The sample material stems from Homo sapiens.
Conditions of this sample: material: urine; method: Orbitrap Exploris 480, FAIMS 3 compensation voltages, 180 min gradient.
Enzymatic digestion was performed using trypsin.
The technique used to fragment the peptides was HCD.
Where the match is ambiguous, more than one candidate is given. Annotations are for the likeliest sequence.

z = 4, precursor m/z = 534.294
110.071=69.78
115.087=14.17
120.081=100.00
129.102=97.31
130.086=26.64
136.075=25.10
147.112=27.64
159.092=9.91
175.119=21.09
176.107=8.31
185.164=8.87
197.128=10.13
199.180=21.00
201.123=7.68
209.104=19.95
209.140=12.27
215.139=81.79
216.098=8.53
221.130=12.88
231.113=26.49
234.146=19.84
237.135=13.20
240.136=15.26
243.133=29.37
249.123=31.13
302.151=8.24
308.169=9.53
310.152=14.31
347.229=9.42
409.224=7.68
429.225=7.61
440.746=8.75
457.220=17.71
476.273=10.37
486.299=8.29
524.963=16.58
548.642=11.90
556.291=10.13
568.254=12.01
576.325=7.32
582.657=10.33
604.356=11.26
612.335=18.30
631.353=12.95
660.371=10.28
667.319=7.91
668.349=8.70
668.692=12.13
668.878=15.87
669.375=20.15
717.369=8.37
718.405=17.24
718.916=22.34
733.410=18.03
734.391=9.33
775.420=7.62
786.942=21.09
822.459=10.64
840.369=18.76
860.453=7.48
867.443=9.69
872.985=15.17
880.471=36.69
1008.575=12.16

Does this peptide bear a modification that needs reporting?
Modifications to report: none.

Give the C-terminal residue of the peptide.
K (lysine).

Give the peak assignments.
147.112 y1 +K; 234.146 y2 +S; 347.229 y3 +L; 476.273 y4 +E; 733.410 y6 +EK; 880.471 y7 +F; 440.746 y7++; 1008.575 y8 +K; 612.335 y10++ +SQ; 668.878 y11++ +L; 718.405 y12++ +V; 786.942 y13++ +H; 524.963 y13+++; 822.459 y14++ +A; 548.642 y14+++; 872.985 y15++ +T; 631.353 y16+++ +F; 243.133 b2 +LE; 129.102 y1-H2O; 130.086 y1-NH3; 660.371 y11-NH3++; 215.139 a2; 201.123 LS internal; 209.104 AH internal; 209.140 HV-CO internal; 216.098 SQ internal; 221.130 FT-CO internal; 231.113 FT-H2O internal; 237.135 HV internal; 249.123 FT internal; 308.169 AHV internal; 310.152 TAH internal; 457.220 FTAH internal; 110.071 immonium H; 120.081 immonium F; 669.375 y11++ iso1

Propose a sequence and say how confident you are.
LEFTAHVLSQKFEKELSK
Estimated probability: 99%

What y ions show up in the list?
y1, y2, y3, y4, y6, y7, y8, y10, y11, y12, y13, y14, y15 and y16.

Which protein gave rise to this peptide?
Olfactomedin-4 (OLFM4, Q6UX06), residues 102 to 119.

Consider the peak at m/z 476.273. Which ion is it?
Identity of m/z 476.273: y4 - the last 4 residues (ELSK), charge 1+.